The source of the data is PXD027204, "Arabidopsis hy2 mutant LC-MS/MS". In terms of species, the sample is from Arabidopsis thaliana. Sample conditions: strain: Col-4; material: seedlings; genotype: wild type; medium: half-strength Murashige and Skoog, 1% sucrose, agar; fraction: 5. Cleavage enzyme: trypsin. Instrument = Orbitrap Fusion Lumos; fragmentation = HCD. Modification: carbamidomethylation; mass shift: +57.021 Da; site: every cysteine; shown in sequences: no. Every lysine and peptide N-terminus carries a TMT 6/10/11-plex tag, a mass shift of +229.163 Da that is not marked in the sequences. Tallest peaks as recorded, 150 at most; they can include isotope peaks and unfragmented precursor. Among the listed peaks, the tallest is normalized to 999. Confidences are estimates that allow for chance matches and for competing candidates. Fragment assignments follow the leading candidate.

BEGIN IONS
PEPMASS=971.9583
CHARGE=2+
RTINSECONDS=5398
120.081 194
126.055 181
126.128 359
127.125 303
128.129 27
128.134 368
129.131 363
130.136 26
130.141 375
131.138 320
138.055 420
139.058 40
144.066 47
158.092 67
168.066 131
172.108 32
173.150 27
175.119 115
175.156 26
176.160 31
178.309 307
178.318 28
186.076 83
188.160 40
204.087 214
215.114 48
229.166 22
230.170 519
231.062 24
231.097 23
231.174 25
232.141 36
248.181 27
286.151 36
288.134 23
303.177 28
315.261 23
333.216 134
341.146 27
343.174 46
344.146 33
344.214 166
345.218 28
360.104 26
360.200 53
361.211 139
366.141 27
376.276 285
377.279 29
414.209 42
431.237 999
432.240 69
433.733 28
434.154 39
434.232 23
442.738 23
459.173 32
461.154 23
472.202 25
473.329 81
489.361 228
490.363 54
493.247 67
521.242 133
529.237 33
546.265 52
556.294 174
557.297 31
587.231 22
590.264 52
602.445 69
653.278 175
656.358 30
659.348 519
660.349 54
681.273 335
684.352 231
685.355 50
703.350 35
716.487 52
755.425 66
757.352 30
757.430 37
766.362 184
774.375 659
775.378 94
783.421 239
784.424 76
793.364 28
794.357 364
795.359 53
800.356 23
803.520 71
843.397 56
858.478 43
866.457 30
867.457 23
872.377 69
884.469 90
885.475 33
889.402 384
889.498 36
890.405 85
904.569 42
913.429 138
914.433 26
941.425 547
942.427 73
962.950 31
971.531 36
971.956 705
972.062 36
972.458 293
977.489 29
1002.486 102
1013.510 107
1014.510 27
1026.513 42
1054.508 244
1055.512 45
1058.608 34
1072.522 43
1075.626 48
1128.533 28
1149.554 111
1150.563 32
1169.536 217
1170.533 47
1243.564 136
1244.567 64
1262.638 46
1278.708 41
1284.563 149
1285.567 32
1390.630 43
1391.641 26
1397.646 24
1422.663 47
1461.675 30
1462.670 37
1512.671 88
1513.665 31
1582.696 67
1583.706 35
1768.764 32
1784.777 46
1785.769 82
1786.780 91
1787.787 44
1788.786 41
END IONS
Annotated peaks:
175.12,y1 +R
232.14,y2 +G
303.18,y3 +A
360.20,y4 +G
431.24,y5 +A
546.27,y6 +D
659.35,y7 +L
774.38,y8 +D
889.40,y9 +N[+0.9840]
1002.49,y10 +I
1149.55,y11 +F
1262.64,y12 +L
1422.66,y13 +C
1582.70,y14 +C
361.21,b1 +M
521.24,b2 +C
681.27,b3 +C
794.36,b4 +L
941.43,b5 +F
1054.51,b6 +I
1169.54,b7 +N[+0.9840]
1284.56,b8 +D
1397.65,b9 +L
1512.67,b10 +D
158.09,y1-NH3
215.11,y2-NH3
286.15,y3-NH3
343.17,y4-NH3
414.21,y5-NH3
529.24,y6-NH3
757.35,y8-NH3
872.38,y9-NH3
333.22,a1
493.25,a2
653.28,a3
766.36,a4
913.43,a5
1026.51,a6
962.95,p-H2O++
971.96,p++
231.06,N[+0.9840]D internal
344.15,IN[+0.9840]D internal
434.15,CCL internal
459.17,N[+0.9840]DLD internal
120.08,imm F
230.17,intact tag
126.13,tag reporter
127.13,tag reporter
128.13,tag reporter
128.13,tag reporter
129.13,tag reporter
130.14,tag reporter
130.14,tag reporter
131.14,tag reporter
231.17,intact tag 13C
432.24,y5 13C
660.35,y7 13C
775.38,y8 13C
795.36,b4 13C
890.41,y9 13C
914.43,a5 13C
942.43,b5 13C
972.46,p++ 13C
1055.51,b6 13C
1150.56,y11 13C
1170.53,b7 13C
1285.57,b8 13C
1513.67,b10 13C
1583.71,y14 13C
Proposed peptide: MCCLFIN[+0.9840]DLDAGAGR - 99%
Modified residues: deamidation on N7
Elemental formula: C78[13C]4H132N21[15N]O26S3
Share of listed intensity explained: 67%
Backbone bonds with an ion: 14 of 14
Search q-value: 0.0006
Order not shown by the fragments: none